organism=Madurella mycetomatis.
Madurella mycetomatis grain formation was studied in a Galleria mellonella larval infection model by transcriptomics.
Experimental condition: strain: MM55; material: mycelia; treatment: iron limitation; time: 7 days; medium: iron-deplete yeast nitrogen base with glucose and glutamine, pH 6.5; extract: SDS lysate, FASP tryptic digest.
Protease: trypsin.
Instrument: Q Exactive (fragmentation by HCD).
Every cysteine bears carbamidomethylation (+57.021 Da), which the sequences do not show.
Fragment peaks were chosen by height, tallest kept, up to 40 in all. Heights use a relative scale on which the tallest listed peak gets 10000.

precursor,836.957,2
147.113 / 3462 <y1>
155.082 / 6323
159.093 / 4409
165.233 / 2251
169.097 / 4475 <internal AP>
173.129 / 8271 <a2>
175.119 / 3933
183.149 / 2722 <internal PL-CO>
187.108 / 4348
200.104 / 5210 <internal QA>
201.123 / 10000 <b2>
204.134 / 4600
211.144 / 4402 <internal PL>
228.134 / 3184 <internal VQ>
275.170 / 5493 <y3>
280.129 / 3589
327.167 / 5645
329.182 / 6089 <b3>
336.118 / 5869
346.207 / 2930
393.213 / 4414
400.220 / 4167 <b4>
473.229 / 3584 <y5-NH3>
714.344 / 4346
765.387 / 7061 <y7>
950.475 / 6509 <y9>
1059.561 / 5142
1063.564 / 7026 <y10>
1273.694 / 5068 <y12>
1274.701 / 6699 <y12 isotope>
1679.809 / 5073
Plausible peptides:
1. TVQAPLLNAFQNTGAK [almost certain]
Chemical formula: C74H121N21O23
Matched intensity: 60%
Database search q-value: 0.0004
Protein match: Drebrin-like protein (MMYC01_202805, A0A175W8Z3)
Position in protein: 40-55
Precursor neutral mass: 1671.899 Da
Order taken from the database: T1-V2, P5-L6, N8-A9, F10-T13, G14-A15